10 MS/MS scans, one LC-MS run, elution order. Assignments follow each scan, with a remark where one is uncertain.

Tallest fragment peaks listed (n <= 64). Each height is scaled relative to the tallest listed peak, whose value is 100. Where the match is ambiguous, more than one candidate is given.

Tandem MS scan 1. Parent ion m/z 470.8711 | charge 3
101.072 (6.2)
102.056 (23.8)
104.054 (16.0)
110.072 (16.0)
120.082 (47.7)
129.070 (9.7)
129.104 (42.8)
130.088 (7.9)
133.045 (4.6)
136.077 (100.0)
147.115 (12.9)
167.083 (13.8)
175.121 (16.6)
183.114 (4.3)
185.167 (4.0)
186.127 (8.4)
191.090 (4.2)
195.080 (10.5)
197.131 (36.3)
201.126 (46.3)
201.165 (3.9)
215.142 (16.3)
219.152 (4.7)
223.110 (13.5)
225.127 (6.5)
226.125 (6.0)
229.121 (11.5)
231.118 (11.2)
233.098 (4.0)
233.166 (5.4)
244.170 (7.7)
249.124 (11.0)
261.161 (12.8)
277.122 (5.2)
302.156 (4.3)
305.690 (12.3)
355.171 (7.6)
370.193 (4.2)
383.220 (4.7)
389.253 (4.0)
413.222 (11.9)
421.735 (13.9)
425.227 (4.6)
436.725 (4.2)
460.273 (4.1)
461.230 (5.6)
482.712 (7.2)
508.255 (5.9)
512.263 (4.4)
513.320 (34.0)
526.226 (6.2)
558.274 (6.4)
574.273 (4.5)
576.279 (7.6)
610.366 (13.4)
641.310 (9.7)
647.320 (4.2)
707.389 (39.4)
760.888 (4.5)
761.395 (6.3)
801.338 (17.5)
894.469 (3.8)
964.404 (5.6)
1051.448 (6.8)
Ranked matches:
#1 DLMSYC[Carbamidomethyl]EEHAR (99%)
Modified residues: carbamidomethylation on C6
Species: Homo sapiens
Peak identities:
- 175.121: y1
- 383.220: y3
- 512.263: y4
- 641.310: y5
- 801.338: y6
- 964.404: y7
- 482.712: y7++
- 1051.448: y8
- 526.226: y8++
- 229.121: b2
- 201.126: a2
- 102.056: E immonium
- 104.054: M immonium
- 110.072: H immonium
- 133.045: C(cam) immonium
- 136.077: Y immonium

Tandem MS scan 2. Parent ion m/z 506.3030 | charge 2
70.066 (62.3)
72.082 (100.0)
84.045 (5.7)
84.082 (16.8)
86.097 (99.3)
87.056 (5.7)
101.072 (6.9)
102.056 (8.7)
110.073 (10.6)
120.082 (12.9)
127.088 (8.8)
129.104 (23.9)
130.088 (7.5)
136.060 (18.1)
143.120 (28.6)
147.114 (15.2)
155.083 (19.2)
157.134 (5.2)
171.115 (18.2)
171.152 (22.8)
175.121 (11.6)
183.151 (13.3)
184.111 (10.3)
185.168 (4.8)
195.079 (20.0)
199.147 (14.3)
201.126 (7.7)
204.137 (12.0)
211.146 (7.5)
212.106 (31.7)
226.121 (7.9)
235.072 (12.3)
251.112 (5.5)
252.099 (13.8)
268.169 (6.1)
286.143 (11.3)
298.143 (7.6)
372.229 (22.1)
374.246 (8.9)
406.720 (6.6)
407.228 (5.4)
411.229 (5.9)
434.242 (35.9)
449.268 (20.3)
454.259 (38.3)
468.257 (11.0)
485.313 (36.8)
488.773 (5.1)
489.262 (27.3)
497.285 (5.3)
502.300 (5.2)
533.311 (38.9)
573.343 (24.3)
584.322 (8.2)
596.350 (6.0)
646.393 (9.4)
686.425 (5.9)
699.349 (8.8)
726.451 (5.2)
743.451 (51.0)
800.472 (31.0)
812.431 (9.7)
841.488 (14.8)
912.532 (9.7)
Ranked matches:
#1 VADLQPQLK (75%)
Peak identities:
- 147.114: y1
- 485.313: y4
- 841.488: y7
- 912.532: y8
- 171.115: b2
- 286.143: b3
- 129.104: y1-H2O
- 130.088: y1-NH3
- 596.350: y5-NH3
- 143.120: a2
- 70.066: P immonium
- 72.082: V immonium
- 84.045: Q-NH3 immonium
- 84.082: K-NH3 immonium
- 86.097: L/I immonium
- 101.072: Q immonium

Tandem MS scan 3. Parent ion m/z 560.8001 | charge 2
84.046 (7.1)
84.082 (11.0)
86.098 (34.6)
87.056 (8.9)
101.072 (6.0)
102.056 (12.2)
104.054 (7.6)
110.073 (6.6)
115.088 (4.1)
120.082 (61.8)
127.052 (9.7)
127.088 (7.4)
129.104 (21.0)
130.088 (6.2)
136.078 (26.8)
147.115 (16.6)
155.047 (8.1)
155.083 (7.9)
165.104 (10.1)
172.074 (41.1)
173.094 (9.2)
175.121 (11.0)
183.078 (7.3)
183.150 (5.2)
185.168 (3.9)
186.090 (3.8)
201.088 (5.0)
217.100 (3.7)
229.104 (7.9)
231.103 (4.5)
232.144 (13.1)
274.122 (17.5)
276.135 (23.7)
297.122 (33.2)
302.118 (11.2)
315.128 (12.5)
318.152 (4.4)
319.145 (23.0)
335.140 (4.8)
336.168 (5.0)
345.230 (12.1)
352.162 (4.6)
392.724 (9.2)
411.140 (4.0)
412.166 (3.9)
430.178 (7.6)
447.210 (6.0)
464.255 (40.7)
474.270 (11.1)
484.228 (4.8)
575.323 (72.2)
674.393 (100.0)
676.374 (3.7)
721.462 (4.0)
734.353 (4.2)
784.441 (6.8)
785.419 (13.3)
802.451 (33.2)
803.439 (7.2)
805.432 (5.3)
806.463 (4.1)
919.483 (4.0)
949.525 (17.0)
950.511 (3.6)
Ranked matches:
#1 GNFQVTELGR (99%)
Modified residues: none
Species: Homo sapiens
Peak identities:
- 175.121: y1
- 232.144: y2
- 345.230: y3
- 474.270: y4
- 575.323: y5
- 674.393: y6
- 802.451: y7
- 949.525: y8
- 172.074: b2
- 319.145: b3
- 447.210: b4
- 784.441: y7-H2O
- 785.419: y7-NH3
- 392.724: y7-H2O++
- 155.047: b2-NH3
- 302.118: b3-NH3
- 430.178: b4-NH3
- 84.046: E-H2O immonium
- 86.098: L/I immonium
- 87.056: N immonium
- 101.072: Q immonium
- 102.056: E immonium
- 120.082: F immonium

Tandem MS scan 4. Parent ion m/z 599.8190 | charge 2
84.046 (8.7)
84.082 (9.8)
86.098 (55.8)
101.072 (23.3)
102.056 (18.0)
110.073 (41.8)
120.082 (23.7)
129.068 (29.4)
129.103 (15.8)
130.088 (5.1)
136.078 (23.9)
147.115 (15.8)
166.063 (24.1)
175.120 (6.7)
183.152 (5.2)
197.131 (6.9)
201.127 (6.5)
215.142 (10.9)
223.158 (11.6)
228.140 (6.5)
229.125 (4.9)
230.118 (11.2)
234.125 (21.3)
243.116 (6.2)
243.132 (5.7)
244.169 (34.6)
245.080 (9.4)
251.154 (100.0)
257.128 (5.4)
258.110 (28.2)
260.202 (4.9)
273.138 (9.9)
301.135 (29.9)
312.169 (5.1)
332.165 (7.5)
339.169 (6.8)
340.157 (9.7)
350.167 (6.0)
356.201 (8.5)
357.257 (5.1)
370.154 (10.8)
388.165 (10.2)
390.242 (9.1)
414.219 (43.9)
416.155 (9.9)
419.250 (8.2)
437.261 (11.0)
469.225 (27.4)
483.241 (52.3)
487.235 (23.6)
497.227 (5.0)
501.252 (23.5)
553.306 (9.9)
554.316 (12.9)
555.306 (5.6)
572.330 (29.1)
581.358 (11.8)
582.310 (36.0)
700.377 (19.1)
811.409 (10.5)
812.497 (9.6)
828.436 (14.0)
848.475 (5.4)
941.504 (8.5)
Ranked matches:
#1 EQLAGFDKYK (70%)
Peak identities:
- 147.115: y1
- 553.306: y4
- 700.377: y5
- 828.436: y7
- 258.110: b2
- 129.103: y1-H2O
- 130.088: y1-NH3
- 811.409: y7-NH3
- 102.056: a1
- 230.118: a2
- 84.046: E-H2O immonium
- 84.082: K-NH3 immonium
- 86.098: L/I immonium
- 101.072: Q immonium
- 120.082: F immonium
- 136.078: Y immonium

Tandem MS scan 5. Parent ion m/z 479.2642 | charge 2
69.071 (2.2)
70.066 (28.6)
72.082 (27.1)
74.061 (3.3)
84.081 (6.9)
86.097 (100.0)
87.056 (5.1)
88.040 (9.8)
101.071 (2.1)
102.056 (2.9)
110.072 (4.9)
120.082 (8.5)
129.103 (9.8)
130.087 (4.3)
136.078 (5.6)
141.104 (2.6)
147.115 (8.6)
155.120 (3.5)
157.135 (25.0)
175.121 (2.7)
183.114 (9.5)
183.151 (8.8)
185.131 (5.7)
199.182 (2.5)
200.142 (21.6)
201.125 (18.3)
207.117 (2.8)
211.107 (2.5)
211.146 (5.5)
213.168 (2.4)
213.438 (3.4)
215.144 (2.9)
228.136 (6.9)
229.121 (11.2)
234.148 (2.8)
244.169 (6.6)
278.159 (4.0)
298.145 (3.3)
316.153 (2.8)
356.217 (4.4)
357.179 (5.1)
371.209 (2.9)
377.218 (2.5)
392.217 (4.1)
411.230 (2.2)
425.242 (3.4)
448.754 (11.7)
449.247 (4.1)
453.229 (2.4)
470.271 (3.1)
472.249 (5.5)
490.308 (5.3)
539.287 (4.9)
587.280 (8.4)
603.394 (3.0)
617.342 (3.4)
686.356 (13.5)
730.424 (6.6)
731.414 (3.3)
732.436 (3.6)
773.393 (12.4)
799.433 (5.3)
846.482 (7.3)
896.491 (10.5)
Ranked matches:
#1 LASFFSASK (90%)
Modified residues: none
Species: Homo sapiens
Peak identities:
- 147.115: y1
- 234.148: y2
- 392.217: y4
- 539.287: y5
- 686.356: y6
- 773.393: y7
- 185.131: b2
- 129.103: y1-H2O
- 130.087: y1-NH3
- 157.135: a2
- 244.169: a3
- 84.081: K-NH3 immonium
- 86.097: L/I immonium
- 120.082: F immonium

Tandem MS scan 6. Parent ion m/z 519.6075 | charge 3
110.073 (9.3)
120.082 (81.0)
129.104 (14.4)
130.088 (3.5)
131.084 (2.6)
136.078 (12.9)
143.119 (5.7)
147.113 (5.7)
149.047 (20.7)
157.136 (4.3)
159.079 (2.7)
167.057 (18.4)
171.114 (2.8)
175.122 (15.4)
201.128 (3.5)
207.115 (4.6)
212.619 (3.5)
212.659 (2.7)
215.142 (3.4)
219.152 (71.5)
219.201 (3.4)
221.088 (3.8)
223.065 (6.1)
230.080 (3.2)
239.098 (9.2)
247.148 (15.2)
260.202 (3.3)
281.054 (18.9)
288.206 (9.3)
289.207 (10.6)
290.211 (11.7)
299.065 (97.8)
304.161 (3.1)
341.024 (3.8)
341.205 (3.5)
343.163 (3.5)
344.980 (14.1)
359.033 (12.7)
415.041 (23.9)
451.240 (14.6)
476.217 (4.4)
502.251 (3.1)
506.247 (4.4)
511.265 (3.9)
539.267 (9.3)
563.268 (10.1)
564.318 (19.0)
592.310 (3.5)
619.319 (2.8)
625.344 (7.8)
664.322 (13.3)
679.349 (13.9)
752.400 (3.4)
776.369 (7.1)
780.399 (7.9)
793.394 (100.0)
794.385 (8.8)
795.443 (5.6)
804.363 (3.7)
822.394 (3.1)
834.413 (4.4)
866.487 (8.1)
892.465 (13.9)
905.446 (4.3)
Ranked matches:
#1 SHSNIIAGITGMAER (80%)
Peak identities:
- 175.122: y1
- 304.161: y2
- 506.247: y4
- 563.268: y5
- 664.322: y6
- 834.413: y8
- 905.446: y9
- 539.267: b5
- 780.399: b8
- 511.265: a5
- 110.073: H immonium

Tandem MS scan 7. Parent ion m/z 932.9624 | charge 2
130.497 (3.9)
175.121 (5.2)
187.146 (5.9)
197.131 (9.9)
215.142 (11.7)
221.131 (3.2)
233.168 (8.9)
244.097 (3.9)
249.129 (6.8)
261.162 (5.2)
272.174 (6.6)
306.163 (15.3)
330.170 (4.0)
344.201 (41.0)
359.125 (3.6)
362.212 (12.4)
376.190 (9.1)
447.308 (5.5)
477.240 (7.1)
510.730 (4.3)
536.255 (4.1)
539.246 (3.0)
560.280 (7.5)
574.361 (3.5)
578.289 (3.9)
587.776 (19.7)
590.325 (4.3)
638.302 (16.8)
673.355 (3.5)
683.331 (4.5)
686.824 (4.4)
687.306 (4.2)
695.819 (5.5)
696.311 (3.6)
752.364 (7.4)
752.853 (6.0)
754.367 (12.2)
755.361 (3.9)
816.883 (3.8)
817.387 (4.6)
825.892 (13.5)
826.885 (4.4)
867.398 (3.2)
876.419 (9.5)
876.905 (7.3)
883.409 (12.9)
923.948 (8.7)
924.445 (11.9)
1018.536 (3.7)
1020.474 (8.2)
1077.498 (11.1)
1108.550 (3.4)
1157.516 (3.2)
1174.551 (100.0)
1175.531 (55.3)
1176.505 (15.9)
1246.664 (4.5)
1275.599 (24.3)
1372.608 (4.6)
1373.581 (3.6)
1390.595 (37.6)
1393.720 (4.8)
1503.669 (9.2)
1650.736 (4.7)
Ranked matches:
#1 GGFPSSNVHVYSNGRMR (55%)
Peak identities:
- 175.121: y1
- 306.163: y2
- 560.280: y9++
- 883.409: b9
- 867.398: y15-NH3++
- 923.948: prec-H2O++
- 924.445: prec-NH3++

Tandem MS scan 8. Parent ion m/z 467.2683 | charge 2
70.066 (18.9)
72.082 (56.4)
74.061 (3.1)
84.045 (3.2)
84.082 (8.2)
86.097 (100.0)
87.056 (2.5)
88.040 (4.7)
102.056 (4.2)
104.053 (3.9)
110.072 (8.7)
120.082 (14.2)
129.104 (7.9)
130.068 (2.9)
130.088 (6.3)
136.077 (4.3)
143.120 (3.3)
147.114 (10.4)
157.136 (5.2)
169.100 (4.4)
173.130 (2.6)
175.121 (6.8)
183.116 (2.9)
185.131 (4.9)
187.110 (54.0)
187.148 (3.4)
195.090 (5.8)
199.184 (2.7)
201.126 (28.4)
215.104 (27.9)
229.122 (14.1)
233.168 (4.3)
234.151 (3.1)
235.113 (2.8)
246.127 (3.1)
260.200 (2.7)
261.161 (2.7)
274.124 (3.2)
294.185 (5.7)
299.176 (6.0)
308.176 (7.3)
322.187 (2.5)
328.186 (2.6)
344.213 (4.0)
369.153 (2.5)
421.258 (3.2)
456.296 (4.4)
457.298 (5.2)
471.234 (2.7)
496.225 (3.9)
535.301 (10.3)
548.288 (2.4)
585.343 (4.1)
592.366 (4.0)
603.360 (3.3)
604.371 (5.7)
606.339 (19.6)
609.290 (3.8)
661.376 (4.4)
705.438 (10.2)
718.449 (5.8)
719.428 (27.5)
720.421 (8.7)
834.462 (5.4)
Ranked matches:
#1 DVLANVFR (99%)
Modified residues: none
Species: Homo sapiens
Peak identities:
- 175.121: y1
- 322.187: y2
- 421.258: y3
- 535.301: y4
- 606.339: y5
- 719.428: y6
- 215.104: b2
- 328.186: b3
- 88.040: a1
- 187.110: a2
- 157.136: internal-LA-CO
- 185.131: internal-LA
- 72.082: V immonium
- 86.097: L/I immonium
- 87.056: N immonium
- 120.082: F immonium

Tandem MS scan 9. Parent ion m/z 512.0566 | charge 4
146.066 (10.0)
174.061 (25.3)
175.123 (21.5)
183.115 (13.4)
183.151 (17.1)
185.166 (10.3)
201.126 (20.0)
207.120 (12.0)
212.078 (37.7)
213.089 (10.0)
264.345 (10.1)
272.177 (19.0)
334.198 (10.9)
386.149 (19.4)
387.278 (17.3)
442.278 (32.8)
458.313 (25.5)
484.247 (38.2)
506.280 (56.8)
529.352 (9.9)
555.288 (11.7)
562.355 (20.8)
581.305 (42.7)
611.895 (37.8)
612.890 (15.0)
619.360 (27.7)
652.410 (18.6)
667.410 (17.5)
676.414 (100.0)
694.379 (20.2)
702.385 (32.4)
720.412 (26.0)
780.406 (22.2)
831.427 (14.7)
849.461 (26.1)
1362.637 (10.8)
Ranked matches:
#1 KPEEPIEVIRPDIAALVR (90%)
Modified residues: none
Species: Homo sapiens
Peak identities:
- 175.123: y1
- 387.278: y3
- 458.313: y4
- 529.352: y5
- 562.355: y10++
- 611.895: y11++
- 676.414: y12++
- 484.247: b4
- 581.305: b5
- 694.379: b6
- 702.385: b12++
- 506.280: b13+++
- 667.410: y12-H2O++
- 213.089: internal-PD

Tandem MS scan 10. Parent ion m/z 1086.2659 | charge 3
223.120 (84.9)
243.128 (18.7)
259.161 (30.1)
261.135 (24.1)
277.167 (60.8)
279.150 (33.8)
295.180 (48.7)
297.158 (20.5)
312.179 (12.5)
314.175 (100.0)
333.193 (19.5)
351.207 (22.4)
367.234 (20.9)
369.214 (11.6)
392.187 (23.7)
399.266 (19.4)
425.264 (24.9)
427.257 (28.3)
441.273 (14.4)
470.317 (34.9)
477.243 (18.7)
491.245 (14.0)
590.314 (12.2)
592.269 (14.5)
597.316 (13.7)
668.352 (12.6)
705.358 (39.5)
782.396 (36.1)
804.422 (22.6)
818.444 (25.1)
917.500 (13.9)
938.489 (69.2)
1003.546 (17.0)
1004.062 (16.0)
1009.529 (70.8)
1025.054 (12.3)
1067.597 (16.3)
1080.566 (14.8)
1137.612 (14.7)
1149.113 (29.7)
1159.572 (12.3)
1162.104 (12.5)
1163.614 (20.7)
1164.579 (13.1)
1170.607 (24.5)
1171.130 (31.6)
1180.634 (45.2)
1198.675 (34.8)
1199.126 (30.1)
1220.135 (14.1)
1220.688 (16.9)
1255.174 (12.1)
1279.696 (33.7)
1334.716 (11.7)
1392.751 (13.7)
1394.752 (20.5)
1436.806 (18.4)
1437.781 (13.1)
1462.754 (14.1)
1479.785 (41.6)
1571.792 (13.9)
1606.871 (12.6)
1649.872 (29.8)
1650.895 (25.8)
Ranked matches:
#1 WVNPEEVLLANALWITERANPYFILQR isolated at M+1 (25%)
#2 PNSPDLAKHYKSASPQPAFHLKPDTPVSVK (15%)
Peak identities, taking the likeliest candidate:
- 1080.566: b9

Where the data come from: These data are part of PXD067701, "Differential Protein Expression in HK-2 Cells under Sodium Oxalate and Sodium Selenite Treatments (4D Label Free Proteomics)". Material from Homo sapiens was analysed. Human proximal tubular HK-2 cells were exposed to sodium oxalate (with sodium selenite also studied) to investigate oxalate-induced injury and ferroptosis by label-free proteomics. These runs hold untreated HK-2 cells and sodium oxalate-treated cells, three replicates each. Sample conditions: strain: HK-2; material: cells; treatment: sodium oxalate. Cleavage enzyme: trypsin. Acquisition: HCD on Q Exactive.